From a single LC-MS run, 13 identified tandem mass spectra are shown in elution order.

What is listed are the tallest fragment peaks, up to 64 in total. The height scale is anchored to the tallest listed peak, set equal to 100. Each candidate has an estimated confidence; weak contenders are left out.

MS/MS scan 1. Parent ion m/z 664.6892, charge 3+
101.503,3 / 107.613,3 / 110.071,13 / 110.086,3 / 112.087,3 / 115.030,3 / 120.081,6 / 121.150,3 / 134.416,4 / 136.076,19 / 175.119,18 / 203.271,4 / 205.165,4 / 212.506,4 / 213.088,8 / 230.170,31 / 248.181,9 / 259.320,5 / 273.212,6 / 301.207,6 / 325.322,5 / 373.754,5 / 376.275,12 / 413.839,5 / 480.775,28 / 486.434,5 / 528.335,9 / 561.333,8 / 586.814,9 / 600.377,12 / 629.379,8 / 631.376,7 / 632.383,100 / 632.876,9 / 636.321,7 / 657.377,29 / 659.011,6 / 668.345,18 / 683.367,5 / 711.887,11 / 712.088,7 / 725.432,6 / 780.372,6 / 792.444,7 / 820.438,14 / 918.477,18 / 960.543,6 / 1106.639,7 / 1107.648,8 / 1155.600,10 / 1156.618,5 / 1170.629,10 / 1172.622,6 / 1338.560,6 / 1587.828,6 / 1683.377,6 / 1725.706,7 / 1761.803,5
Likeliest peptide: (+229.16)-AINEYPDSC(+57.02)AVLVRR [good]
Matched peaks: R-NH3 immonium 112.09, Y immonium 136.08, y1 175.12, cleaved tag 230.17, a1 273.21, b1 301.21, y8 2+ 480.78, b3 528.34, y10 2+ 586.81, a4 629.38, b4 657.38, prec-NH3 3+ 659.01, y11 2+ 668.35, a5 792.44, b5 820.44, y8 960.54, y10-NH3 1155.60, y10 1172.62

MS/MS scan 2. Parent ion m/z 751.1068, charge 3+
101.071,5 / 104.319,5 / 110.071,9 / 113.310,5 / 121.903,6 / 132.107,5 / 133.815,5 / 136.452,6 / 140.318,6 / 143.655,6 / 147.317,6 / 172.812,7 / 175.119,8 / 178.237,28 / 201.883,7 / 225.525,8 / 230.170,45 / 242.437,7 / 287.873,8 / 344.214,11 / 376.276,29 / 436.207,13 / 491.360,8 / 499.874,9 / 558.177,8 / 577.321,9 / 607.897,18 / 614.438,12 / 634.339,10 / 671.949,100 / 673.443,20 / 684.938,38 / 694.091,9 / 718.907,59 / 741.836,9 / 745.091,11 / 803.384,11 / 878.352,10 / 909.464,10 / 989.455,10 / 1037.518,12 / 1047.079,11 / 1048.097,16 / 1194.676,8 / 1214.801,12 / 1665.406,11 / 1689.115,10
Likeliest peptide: (+229.16)-FEAGQFQPSK(+229.16)PTVK(+229.16) [good]
Matched peaks: Q immonium 101.07, cleaved tag 230.17, y1 376.28, b3 577.32, y7 2+ 607.90, b4 634.34, y4 673.44, b6 909.46, b7 1037.52, y7 1214.80

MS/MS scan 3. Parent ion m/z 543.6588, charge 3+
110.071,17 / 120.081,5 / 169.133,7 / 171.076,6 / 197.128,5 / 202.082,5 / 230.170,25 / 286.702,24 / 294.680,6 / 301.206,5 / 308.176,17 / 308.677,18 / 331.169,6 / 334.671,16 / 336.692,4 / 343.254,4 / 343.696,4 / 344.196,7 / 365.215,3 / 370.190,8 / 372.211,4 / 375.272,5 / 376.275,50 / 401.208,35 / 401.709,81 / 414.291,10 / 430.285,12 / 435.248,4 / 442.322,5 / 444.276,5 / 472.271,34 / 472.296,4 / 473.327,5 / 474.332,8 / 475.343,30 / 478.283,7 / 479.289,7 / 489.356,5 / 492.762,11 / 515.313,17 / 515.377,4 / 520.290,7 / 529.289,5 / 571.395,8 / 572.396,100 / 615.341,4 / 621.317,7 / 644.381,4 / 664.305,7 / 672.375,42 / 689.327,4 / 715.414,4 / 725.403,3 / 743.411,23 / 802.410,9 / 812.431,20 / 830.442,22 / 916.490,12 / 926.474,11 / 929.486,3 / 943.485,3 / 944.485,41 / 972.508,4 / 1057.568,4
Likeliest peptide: (+229.16)-ALEEASNLPVK(+229.16) [firm]
Matched peaks: internal-PV-CO 169.13, internal-PV 197.13, internal-SN 202.08, cleaved tag 230.17, y3 2+ 286.70, b1 301.21, y1 376.28, b2 414.29, y2 475.34, y3 572.40, a4 644.38, b4 672.38, a5 715.41, b5-H2O 725.40, b5 743.41, b6-H2O 812.43, b6 830.44, a7 916.49, b7-H2O 926.47, b7 944.49, b8 1057.57

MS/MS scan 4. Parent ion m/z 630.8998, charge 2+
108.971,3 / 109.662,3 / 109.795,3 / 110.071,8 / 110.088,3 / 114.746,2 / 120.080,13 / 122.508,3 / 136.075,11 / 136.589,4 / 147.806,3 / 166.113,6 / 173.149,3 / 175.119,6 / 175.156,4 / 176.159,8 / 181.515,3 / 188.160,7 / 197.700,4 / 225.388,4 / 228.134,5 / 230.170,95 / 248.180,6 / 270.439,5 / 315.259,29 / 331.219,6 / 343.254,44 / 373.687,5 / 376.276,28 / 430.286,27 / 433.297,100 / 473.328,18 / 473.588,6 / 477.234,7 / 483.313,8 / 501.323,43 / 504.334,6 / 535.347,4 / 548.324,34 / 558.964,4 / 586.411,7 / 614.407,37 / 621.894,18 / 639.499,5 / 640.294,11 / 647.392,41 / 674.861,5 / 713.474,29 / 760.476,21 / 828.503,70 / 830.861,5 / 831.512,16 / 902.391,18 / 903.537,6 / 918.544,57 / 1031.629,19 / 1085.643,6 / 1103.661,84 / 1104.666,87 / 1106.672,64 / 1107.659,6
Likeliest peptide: (+229.16)-LSALAEAK(+229.16) [good]
Matched peaks: cleaved tag 230.17, a1 315.26, b1 343.25, y1 376.28, b2 430.29, a3 473.33, b3-H2O 483.31, b3 501.32, a4 586.41, b4 614.41, prec-H2O 2+ 621.89, y4 647.39, y5 760.48, y6 831.51, y7 918.54

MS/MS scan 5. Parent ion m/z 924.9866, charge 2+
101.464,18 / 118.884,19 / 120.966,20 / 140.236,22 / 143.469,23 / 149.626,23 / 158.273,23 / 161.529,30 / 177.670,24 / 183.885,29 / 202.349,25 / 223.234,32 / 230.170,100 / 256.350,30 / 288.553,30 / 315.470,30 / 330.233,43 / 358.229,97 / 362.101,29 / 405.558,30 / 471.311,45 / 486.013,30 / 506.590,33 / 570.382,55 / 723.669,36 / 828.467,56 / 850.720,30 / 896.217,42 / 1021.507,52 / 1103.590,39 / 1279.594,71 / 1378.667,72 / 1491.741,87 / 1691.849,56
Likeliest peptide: (+229.16)-QLVEEFQTAGGVGER [good]
Matched peaks: cleaved tag 230.17, a1 330.23, b1 358.23, b2 471.31, b3 570.38, b5 828.47, y10 1021.51, b7 1103.59, y12 1279.59, y13 1378.67, y14 1491.74

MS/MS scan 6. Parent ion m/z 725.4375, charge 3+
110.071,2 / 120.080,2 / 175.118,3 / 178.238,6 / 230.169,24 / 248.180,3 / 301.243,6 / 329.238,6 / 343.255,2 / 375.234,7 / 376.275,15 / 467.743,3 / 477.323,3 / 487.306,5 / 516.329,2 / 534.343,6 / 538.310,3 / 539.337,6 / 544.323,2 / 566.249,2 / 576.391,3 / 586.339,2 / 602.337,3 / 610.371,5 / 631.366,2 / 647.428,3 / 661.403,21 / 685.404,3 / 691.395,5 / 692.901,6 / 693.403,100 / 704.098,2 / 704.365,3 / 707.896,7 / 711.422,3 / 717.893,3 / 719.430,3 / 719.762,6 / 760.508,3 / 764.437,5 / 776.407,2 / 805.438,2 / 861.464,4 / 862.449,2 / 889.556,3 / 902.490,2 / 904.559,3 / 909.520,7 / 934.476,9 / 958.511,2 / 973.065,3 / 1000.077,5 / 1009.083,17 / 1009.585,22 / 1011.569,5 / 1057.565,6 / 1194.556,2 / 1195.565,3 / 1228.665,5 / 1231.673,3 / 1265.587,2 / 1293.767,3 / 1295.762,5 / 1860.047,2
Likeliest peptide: (+229.16)-NLEVNK(+229.16)EELLGTK(+229.16) [good]
Matched peaks: cleaved tag 230.17, y1 376.28, y2 477.32, y3-H2O 516.33, y3 534.34, b3 586.34, y4 647.43, b4 685.40, b8 2+ 707.90, prec-H2O 3+ 719.43, prec-NH3 3+ 719.76, y5 760.51, b9 2+ 764.44, y6 889.56

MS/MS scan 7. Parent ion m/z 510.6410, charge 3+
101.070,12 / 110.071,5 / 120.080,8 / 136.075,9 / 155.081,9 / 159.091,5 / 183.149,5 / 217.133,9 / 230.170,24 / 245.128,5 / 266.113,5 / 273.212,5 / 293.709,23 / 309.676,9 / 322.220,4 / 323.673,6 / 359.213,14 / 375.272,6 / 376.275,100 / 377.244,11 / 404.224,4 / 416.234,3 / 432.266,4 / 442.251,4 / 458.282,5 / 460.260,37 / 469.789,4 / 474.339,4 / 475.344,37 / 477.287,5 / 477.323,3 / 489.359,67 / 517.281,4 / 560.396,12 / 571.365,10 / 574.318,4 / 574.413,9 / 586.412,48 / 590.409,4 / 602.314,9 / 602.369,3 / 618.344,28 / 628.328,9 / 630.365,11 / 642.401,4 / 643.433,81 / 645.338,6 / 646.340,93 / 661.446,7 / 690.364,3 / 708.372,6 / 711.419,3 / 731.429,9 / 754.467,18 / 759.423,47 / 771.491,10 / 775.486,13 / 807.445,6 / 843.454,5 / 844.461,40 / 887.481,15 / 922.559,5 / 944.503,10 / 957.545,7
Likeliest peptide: (+229.16)-ETWLQGPLK(+229.16) [firm]
Matched peaks: Q immonium 101.07, internal-GP 155.08, W immonium 159.09, cleaved tag 230.17, y3 2+ 293.71, y4 2+ 322.22, b1 359.21, y1 376.28, a2 432.27, b2-H2O 442.25, b2 460.26, y2 489.36, y3 586.41, a3 618.34, b3-H2O 628.33, y4 643.43, b3 646.34, a4 731.43, y5-NH3 754.47, b4 759.42, y5 771.49, b5 887.48, b6 944.50

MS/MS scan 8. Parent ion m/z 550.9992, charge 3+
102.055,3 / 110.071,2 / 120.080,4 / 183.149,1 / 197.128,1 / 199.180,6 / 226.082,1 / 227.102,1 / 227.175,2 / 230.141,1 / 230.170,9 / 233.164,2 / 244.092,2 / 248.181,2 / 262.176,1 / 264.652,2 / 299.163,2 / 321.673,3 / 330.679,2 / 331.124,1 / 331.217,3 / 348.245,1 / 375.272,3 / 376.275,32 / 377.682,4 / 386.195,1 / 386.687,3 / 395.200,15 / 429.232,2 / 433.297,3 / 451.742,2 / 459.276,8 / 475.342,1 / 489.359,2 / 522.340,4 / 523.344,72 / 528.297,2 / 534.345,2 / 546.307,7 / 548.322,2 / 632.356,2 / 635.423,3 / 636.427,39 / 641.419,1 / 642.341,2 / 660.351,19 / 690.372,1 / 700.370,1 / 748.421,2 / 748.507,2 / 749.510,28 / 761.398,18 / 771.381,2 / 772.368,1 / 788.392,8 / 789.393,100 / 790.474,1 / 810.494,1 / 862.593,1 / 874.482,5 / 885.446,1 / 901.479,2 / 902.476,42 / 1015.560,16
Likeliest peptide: (+229.16)-TQSNEILLFK(+229.16) [firm]
Matched peaks: E immonium 102.06, F immonium 120.08, internal-IL-CO 199.18, internal-NE-H2O 226.08, internal-IL 227.18, cleaved tag 230.17, internal-NE 244.09, y2 2+ 262.18, internal-SNE 331.12, b1 331.22, y1 376.28, b2 459.28, y2 523.34, b3-H2O 528.30, b3 546.31, a4 632.36, y3 636.43, b4-H2O 642.34, b4 660.35, y4 749.51, a5 761.40, b5-H2O 771.38, b5-NH3 772.37, b5 789.39, y5 862.59, a6 874.48, b6-NH3 885.45, b6 902.48, b7 1015.56

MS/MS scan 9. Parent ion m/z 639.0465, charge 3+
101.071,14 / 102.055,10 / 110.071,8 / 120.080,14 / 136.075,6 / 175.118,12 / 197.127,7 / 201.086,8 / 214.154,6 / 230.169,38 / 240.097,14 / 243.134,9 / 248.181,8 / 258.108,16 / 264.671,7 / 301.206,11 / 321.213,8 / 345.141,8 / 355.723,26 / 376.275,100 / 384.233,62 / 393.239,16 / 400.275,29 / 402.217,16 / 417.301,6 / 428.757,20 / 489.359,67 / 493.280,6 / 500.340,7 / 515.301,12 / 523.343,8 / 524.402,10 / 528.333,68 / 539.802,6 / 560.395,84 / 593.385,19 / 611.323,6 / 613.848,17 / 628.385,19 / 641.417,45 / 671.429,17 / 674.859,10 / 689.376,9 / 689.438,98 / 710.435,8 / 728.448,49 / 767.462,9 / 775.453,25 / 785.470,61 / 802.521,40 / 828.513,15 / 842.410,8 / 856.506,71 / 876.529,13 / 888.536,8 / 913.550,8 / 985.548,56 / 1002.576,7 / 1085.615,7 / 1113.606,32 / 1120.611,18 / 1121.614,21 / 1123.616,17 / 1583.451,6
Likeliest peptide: (+229.16)-AVQLSGAEQLEALK(+229.16) [firm]
Matched peaks: Q immonium 101.07, E immonium 102.06, internal-AE 201.09, cleaved tag 230.17, internal-EQ-H2O 240.10, internal-LE 243.13, internal-EQ 258.11, b1 301.21, internal-SGAE 345.14, y1 376.28, b2 400.28, y2 489.36, a3 500.34, b3 528.33, y3 560.40, b4 641.42, y4-H2O 671.43, y4 689.44, b5-H2O 710.44, b5 728.45, b6-H2O 767.46, b6 785.47, y5 802.52, a7 828.51, b7 856.51, y6-NH3 913.55, b8 985.55, a9 1085.62, b9 1113.61

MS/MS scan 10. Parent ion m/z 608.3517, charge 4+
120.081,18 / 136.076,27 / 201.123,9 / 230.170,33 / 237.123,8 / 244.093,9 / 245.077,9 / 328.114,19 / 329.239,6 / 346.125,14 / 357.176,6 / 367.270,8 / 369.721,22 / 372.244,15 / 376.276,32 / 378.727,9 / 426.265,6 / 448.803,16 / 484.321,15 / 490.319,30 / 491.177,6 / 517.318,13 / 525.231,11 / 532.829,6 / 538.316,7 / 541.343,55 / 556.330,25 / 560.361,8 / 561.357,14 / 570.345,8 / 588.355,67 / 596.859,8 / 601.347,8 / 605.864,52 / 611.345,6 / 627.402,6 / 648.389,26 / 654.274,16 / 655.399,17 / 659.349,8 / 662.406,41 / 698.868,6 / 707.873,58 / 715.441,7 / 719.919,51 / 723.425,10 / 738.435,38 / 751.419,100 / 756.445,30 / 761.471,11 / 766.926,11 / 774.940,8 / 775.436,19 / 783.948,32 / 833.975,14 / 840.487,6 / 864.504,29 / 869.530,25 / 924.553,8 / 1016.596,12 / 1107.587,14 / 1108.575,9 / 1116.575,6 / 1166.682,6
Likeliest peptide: (+229.16)-VTSAYLQDIENAYK(+229.16)K(+229.16) [firm]
Matched peaks: Y immonium 136.08, cleaved tag 230.17, internal-QD 244.09, b1 329.24, internal-LQD 357.18, y2 2+ 367.27, y1 376.28, y3 2+ 448.80, y4 2+ 484.32, b3 517.32, y5-NH3 2+ 532.83, y5 2+ 541.34, a4 560.36, b4-H2O 570.35, b4 588.36, y6-H2O 2+ 596.86, y6 2+ 605.86, y7 2+ 662.41, y8 2+ 719.92, a5 723.43, b5 751.42, y9-H2O 2+ 774.94, y9-NH3 2+ 775.44, y9 2+ 783.95, y10 2+ 840.49, b6 864.50, b8 1107.59

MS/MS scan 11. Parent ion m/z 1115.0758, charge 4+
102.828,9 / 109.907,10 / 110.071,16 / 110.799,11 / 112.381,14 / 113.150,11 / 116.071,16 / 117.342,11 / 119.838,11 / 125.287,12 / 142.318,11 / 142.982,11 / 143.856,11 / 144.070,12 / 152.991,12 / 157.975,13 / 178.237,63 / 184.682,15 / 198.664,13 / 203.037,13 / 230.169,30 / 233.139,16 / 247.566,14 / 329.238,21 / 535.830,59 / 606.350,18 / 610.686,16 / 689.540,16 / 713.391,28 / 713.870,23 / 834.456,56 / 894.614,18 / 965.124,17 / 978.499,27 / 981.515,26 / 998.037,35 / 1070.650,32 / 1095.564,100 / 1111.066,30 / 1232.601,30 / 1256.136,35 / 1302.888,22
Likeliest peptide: (+229.16)-VYNLDFNPPHVHGIDDITGEPLVQQEDDK(+229.16)PEAVAAR [good]
Matched peaks: H immonium 110.07, cleaved tag 230.17, b1 329.24, y8 2+ 535.83, b3 606.35, y7 713.39, b10 2+ 713.87, b5 834.46, b6 981.52, y16 2+ 998.04, y8 1070.65, b7 1095.56

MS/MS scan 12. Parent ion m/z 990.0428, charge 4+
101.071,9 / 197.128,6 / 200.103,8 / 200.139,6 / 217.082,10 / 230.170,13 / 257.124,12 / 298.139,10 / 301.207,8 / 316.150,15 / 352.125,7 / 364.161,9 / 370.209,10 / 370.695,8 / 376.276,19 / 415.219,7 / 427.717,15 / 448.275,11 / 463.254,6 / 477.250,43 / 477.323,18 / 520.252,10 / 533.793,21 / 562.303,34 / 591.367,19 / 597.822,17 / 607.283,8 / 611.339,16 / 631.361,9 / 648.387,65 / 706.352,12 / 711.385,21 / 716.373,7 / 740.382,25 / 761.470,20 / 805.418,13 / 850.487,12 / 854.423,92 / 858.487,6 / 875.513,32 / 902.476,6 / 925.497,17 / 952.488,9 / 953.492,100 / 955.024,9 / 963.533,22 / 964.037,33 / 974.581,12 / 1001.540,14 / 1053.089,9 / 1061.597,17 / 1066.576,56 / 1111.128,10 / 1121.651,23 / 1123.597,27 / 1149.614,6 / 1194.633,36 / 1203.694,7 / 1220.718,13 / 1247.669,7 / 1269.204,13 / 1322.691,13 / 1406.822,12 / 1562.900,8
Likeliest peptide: (+229.16)-AFYENVLGAQVSEVVPVPEHGVSVVFVNLGNTK(+229.16) [firm]
Matched peaks: Q immonium 101.07, internal-VP 197.13, internal-AQ 200.10, internal-SE 217.08, cleaved tag 230.17, internal-GAQ 257.12, internal-VSE-H2O 298.14, b1 301.21, internal-VSE 316.15, internal-PEH 364.16, internal-LGAQ 370.21, y1 376.28, internal-VSEV 415.22, b2 448.28, y2 477.32, internal-PEHGV 520.25, y3 591.37, internal-PEHGVS 607.28, b3 611.34, y4-NH3 631.36, y4 648.39, b4 740.38, y5 761.47, y14 2+ 850.49, b5 854.42, y6-NH3 858.49, y6 875.51, a6 925.50, b6 953.49, y16-NH3 2+ 955.02, y16 2+ 963.53, y16 2+ M+1 964.04, y7 974.58, y18-NH3 2+ 1053.09, y18 2+ 1061.60, b7 1066.58, y19 2+ 1111.13, y8 1121.65, b8 1123.60, b9 1194.63, y9-NH3 1203.69, y9 1220.72, b10 1322.69, y11 1406.82, y13 1562.90

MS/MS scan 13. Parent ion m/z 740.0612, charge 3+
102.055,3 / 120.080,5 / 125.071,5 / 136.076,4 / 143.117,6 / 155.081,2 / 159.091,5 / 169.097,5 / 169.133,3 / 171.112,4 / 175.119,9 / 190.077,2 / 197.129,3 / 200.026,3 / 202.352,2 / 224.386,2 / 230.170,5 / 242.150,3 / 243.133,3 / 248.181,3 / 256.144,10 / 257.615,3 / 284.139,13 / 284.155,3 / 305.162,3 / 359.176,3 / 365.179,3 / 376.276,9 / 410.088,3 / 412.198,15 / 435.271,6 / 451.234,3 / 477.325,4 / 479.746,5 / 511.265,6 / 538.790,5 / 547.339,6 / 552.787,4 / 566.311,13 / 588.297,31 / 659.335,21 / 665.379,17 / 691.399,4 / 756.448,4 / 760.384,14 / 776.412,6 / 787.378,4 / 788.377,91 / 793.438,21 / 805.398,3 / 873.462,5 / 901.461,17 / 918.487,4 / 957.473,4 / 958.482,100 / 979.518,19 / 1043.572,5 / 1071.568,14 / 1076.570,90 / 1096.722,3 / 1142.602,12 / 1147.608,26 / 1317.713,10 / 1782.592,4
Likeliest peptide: (+229.16)-GWDAEIGIAPWQVMLFR [firm]
Matched peaks: E immonium 102.06, F immonium 120.08, internal-IG-CO 143.12, W immonium 159.09, internal-AP 169.10, internal-IG 171.11, y1 175.12, cleaved tag 230.17, internal-GIA 242.15, internal-EI 243.13, internal-PW-CO 256.14, internal-PW 284.14, y2-NH3 305.16, internal-QVM 359.18, internal-PWQ 412.20, y3 435.27, internal-PWQV 511.27, y8 2+ 538.79, y4 566.31, b3 588.30, b4 659.34, y5 665.38, a5 760.38, y6-NH3 776.41, b5 788.38, y6 793.44, y15 2+ 873.46, b6 901.46, b7 958.48, y7 979.52, a8 1043.57, b8 1071.57, y8 1076.57, b9 1142.60, y9 1147.61, y11 1317.71

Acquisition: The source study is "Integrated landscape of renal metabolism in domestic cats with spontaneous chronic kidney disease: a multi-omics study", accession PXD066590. The sample material stems from Felis catus. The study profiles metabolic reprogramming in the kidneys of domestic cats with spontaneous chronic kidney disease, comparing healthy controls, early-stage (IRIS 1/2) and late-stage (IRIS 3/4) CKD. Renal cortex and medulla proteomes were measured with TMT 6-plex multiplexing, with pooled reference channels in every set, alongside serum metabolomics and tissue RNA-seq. The proteins had been digested by trypsin. The data come from Orbitrap Fusion Lumos.